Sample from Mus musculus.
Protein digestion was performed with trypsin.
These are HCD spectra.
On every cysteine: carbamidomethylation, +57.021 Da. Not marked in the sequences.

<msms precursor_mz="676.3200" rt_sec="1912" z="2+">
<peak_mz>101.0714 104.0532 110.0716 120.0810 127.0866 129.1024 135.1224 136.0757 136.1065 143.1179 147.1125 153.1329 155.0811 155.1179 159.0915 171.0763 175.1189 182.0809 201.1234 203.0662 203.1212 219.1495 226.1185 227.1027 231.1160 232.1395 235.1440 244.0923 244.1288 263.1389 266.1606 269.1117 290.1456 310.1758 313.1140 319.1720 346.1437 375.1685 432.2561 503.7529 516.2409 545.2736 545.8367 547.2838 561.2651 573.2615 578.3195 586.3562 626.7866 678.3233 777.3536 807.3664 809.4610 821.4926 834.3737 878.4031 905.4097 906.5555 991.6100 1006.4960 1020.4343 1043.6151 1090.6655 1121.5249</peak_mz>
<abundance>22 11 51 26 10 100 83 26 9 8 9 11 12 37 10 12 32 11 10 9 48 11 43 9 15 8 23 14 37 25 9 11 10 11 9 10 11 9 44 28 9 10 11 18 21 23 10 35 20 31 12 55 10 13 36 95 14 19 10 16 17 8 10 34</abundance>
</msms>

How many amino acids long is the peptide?
Residue count: 12.

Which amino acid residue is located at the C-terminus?
The residue is arginine (R).

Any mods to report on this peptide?
No, none to report.

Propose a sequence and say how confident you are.
VMDKAEMDLSGR
Match confidence: high, 99%
Close rivals: none found

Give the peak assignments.
y8 878.4031 | y7 807.3664 | a2 203.1212 | y4 432.2561 | y10 1121.5249 | y1 175.1189 | y6 678.3233 | y9(2+) 503.7529 | y10(2+) 561.2651 | y11(2+) 626.7866 | y5 547.2838 | y9 1006.4960 | b2 231.1160 | b3 346.1437 | imm(M) 104.0532 | b5 545.2736 | y3 319.1720 | internal MDK 375.1685 | y2 232.1395

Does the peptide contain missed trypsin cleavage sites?
The sequence shows 1: after K4.

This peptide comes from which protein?
Coagulation factor XIII A chain (F13a1, Q8BH61), residues 242 to 253.

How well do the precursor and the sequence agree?
The calculated m/z equals 676.3209; accordingly, the error equals -1.3 ppm.